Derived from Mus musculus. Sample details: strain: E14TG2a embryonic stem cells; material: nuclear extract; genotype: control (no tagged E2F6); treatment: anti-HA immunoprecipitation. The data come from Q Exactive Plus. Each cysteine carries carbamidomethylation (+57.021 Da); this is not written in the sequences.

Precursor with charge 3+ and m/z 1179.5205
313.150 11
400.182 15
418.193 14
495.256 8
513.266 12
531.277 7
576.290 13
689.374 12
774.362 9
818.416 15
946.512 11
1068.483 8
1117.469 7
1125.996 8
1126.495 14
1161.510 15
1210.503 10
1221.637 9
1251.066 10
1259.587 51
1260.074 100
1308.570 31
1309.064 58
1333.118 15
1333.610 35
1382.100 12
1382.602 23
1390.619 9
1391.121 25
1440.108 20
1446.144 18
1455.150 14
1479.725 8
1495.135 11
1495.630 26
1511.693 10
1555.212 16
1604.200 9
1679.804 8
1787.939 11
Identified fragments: 1309.064 [y21 2+ 13C], 1333.610 [y22-H3PO4 2+ 13C], 1308.570 [y21 2+], 1495.630 [y24-NH3 2+ 13C], 1391.121 [y23-H3PO4 2+ 13C], 1382.602 [y22 2+ 13C], 1161.510 [y19-H3PO4 2+], 400.182 [b4-H2O], 1333.118 [y22-H3PO4 2+], 818.416 [y6], 1126.495 [y18-H3PO4 2+ 13C], 418.193 [b4], 576.290 [y4], 513.266 [b5-H2O], 1382.100 [y22 2+], 689.374 [y5], 313.150 [b3-H2O], 1495.135 [y24-NH3 2+], 946.512 [y7], 1210.503 [y19 2+], 1390.619 [y23-H3PO4 2+], 1221.637 [y9], 774.362 [b7], 1679.804 [y13], 1125.996 [y18-H3PO4 2+], 1479.725 [y11], 1068.483 [y17-H3PO4 2+], 1117.469 [y17 2+], 531.277 [b5]
Candidate: TTQSLQDFPVADS[Phospho]EEEAEEEFQKELSQWR
Estimated confidence: 99%
Could also be: none close
PTMs: phosphorylation on S13
Elemental formula: C149H223N38O60P
Backbone bonds with an ion: 13 of 28
Protein match: Tuftelin-interacting protein 11 (Tfip11, Q9ERA6)
Residues: 199-227
Organism: Mus musculus
Residues whose order the peaks leave open: T1-S4, Q6-D7, P9-V10, A11-D12, S13-E16, A17-E18, F21-Q22, S26-R29